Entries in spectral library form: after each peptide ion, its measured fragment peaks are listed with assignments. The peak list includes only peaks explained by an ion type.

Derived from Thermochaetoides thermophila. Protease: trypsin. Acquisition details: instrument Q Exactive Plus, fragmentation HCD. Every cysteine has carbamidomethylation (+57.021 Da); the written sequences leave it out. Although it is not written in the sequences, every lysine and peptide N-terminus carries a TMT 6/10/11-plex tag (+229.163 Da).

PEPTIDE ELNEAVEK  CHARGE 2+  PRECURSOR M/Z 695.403
230.170 = 100 "whole tag"; 331.217 = 20 "a1"; 359.212 = 35 "b1"; 376.275 = 74 "y1"; 472.295 = 17 "b2"; 505.317 = 46 "y2"; 586.339 = 20 "b3"; 604.387 = 36 "y3";
675.423 = 25 "y4"; 686.400 = 32 "precursor-H2O++"; 686.894 = 41 "precursor-NH3++"; 715.382 = 34 "b4"; 786.420 = 38 "b5"; 804.470 = 12 "y5"; 885.490 = 31 "b6"; 918.509 = 24 "y6";
1014.531 = 28 "b7"; 1031.594 = 22 "y7"
Confidence: confident

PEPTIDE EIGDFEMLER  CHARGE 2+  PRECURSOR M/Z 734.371
104.052 = 5 "immonium M"; 112.086 = 6 "immonium R-NH3"; 120.081 = 11 "immonium F"; 158.092 = 10 "y1-NH3"; 175.119 = 83 "y1"; 230.170 = 51 "whole tag"; 243.133 = 6 "LE internal"; 277.117 = 5 "FE internal";
287.134 = 13 "y2-NH3"; 304.161 = 8 "y2"; 331.217 = 27 "a1"; 359.212 = 60 "b1"; 400.218 = 8 "y3-NH3"; 417.245 = 5 "y3"; 444.301 = 10 "a2"; 472.295 = 18 "b2";
529.315 = 9 "b3"; 531.258 = 4 "y4-NH3"; 548.286 = 44 "y4"; 644.344 = 100 "b4"; 677.331 = 4 "y5"; 725.365 = 11 "precursor-H2O++"; 725.865 = 12 "precursor-H2O++ iso1"; 763.418 = 5 "a5";
791.412 = 30 "b5"; 824.396 = 90 "y6"; 892.461 = 14 "a6"; 920.455 = 100 "b6"; 939.427 = 6 "y7"; 996.443 = 39 "y8"; 1023.501 = 7 "a7"; 1033.486 = 4 "b7-H2O";
1051.494 = 59 "b7"; 1109.526 = 53 "y9"; 1164.579 = 20 "b8"; 1265.628 = 4 "a9"; 1293.613 = 27 "b9"
Confidence: confident

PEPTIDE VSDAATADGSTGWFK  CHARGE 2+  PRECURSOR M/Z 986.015
159.091 = 5 "immonium W"; 230.170 = 37 "whole tag"; 301.243 = 12 "a1"; 329.237 = 20 "b1"; 376.275 = 21 "y1"; 416.269 = 10 "b2"; 523.342 = 17 "y2"; 531.296 = 100 "b3";
602.334 = 10 "b4"; 673.370 = 8 "b5"; 709.422 = 6 "y3"; 766.444 = 12 "y4"; 774.418 = 5 "b6"; 845.454 = 3 "b7"; 867.492 = 7 "y5"; 954.522 = 3 "y6";
960.480 = 20 "b8"; 977.008 = 11 "precursor-H2O++"; 1011.542 = 32 "y7"; 1017.496 = 2 "b9"; 1104.534 = 3 "b10"; 1126.571 = 8 "y8"; 1197.607 = 7 "y9"; 1262.597 = 5 "b12";
1298.658 = 7 "y10"; 1369.688 = 6 "y11"; 1440.728 = 32 "y12"; 1555.749 = 4 "y13"; 1595.741 = 2 "b14"; 1642.780 = 6 "y14"
Confidence: confident